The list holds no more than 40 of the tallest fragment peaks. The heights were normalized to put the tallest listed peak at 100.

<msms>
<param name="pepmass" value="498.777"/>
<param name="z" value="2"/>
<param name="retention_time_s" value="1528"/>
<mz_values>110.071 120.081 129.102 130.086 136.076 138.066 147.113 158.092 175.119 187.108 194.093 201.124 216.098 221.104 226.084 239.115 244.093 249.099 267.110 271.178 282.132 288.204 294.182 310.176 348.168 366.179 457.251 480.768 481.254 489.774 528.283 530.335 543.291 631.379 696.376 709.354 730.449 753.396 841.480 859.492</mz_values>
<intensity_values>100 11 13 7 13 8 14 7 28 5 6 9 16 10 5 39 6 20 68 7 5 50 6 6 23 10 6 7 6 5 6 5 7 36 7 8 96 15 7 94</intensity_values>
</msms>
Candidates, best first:
1) HEVTIELR (prob. 0.99)
PTMs: none
Molecular formula: C43H73N13O14
Explained intensity: 77%
Measured neutral mass: 995.539 Da
Order not shown by the fragments: I5-E6
Labelled peaks: imm(H) 110.07, y1-NH3 158.09, y1 175.12, int VT 201.12, a2 239.12, b2-H2O 249.10, b2 267.11, y2-NH3 271.18, y2 288.20, b3-H2O 348.17, b3 366.18, precursor-H2O^2 489.77, y4 530.34, y5 631.38, b6 709.35, y6 730.45, y7-H2O 841.48, y7 859.49

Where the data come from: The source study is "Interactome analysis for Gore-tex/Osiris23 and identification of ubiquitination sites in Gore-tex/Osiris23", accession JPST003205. organism=Drosophila melanogaster. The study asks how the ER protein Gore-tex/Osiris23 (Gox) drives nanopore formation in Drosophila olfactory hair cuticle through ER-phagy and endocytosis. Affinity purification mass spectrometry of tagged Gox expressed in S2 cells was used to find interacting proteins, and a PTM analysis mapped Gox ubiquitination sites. The sample: strain: Schneider 2 (S2) cells; material: cultured cells; medium: Sf-900II serum-free medium. enzyme=trypsin.